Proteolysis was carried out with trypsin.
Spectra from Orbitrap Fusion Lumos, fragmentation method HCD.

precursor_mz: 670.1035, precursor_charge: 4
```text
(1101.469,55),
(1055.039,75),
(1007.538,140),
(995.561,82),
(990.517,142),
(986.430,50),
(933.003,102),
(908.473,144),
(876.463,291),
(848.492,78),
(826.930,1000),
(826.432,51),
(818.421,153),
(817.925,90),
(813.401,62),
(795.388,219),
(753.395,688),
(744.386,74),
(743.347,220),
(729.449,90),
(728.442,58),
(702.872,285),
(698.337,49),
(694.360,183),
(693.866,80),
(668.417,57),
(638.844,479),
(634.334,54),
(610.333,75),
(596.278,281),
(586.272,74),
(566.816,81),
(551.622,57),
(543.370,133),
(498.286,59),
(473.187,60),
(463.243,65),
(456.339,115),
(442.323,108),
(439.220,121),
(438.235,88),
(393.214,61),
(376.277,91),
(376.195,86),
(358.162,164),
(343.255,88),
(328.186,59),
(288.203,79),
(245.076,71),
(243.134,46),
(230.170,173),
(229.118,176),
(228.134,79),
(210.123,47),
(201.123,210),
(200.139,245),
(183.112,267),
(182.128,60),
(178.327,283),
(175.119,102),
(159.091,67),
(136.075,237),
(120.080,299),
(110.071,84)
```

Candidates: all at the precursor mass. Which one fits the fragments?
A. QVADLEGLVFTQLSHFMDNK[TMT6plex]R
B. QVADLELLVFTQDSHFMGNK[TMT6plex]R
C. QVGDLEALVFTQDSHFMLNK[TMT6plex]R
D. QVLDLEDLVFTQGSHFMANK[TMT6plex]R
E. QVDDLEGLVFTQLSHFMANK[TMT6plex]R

Answer: D
Compare the matched b and y ions: 3 for A, 2 for B, 3 for C, 17 for D and 7 for E.

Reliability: firm
Annotation: 110.071 -> imm(H), 120.080 -> imm(F), 175.119 -> y1, 200.139 -> a2, 201.123 -> internal-LD-CO, 210.123 -> b2-H2O, 228.134 -> b2, 229.118 -> internal-LD, 230.170 -> tag ion, 243.134 -> internal-LE, 245.076 -> internal-ED, 328.186 -> internal-VLD, 358.162 -> internal-DLE, 438.235 -> b4-H2O, 439.220 -> b4-NH3, 473.187 -> internal-DLED, 498.286 -> y6(2+), 551.622 -> y12(3+), 566.816 -> y7(2+), 610.333 -> y8(2+), 638.844 -> y9(2+), 693.866 -> y10-H2O(2+), 694.360 -> y10-NH3(2+), 702.872 -> y10(2+), 744.386 -> y11-H2O(2+), 753.395 -> y11(2+), 795.388 -> b7-H2O, 813.401 -> b7, 817.925 -> y12-H2O(2+), 818.421 -> y12-NH3(2+), 826.930 -> y12(2+), 848.492 -> y5, 876.463 -> y13(2+), 908.473 -> b8-H2O, 933.003 -> y14(2+), 990.517 -> y15(2+), 995.561 -> y6, 1007.538 -> b9-H2O, 1055.039 -> y16(2+)